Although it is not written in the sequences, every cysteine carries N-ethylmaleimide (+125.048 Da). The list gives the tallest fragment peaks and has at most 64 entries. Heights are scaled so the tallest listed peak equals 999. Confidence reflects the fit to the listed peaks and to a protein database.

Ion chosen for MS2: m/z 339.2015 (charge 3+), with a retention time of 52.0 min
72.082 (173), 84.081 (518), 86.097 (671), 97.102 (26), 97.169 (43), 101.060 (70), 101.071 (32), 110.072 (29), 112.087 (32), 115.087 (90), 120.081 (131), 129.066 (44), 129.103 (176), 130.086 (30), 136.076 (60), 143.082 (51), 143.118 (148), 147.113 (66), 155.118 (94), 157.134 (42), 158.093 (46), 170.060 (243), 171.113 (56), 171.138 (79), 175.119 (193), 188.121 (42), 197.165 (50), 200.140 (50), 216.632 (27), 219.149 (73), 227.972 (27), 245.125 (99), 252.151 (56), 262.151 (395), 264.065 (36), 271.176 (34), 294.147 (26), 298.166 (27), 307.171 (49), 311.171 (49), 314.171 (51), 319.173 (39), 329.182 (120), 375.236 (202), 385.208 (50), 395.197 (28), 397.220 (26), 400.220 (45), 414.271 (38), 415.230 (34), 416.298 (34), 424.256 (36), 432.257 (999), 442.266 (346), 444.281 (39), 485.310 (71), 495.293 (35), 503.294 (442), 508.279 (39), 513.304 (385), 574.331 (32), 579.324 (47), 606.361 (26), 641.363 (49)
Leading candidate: KAELAAGLSR - 0.99
Modifications: none
Share of listed intensity explained: 75%
Backbone bonds with an ion: 8 of 9
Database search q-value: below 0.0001
Order taken from the database: K1-A2
Fragment ions: 175.119 -> y1 +R | 262.151 -> y2 +S | 375.236 -> y3 +L | 188.121 -> y3++ | 432.257 -> y4 +G | 216.632 -> y4++ | 503.294 -> y5 +A | 252.151 -> y5++ | 574.331 -> y6 +A | 200.140 -> b2 +KA | 329.182 -> b3 +E | 442.266 -> b4 +L | 513.304 -> b5 +A | 641.363 -> b7 +AG | 158.093 -> y1-NH3 | 245.125 -> y2-NH3 | 415.230 -> y4-NH3 | 400.220 -> y8-NH3++ | 311.171 -> b3-H2O | 424.256 -> b4-H2O | 495.293 -> b5-H2O | 414.271 -> a4 | 485.310 -> a5 | 101.071 -> AG-CO internal | 115.087 -> AA-CO internal | 129.066 -> AG internal | 143.082 -> AA internal | 143.118 -> GL-CO internal | 171.113 -> GL internal | 314.171 -> AEL internal | 385.208 -> AELA internal | 84.081 -> Imm-K-NH3 | 86.097 -> Imm-L/I | 112.087 -> Imm-R-NH3

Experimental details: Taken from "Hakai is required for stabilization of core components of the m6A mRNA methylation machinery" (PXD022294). Source organism: Drosophila melanogaster. Digestion of the proteins employed trypsin. The fragmentation method was HCD, and the measurements were made on Q Exactive Plus.